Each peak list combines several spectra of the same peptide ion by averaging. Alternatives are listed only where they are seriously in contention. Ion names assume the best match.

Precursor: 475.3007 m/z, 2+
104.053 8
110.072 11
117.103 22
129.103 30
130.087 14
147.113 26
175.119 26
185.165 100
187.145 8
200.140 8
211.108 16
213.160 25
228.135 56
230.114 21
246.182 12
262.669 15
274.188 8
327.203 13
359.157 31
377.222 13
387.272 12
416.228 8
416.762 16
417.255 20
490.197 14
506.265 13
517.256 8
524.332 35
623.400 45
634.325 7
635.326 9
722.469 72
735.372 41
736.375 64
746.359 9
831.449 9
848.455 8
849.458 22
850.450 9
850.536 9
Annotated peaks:
* 175.119 = y1
* 274.188 = y2
* 387.272 = y3
* 524.332 = y4
* 262.669 = y4++
* 623.400 = y5
* 722.469 = y6
* 850.536 = y7
* 228.135 = b2
* 327.203 = b3
* 417.255 = y7-NH3++
* 211.108 = b2-NH3
* 200.140 = a2
* 110.072 = imm(H)
Possible identities:
  VQVVHIVR (prob. 99%)
Modified residues: none
Molecular formula: C43H76N14O10
Share of listed intensity explained: 39%

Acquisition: Sample: Escherichia coli. Ions fragmented via HCD.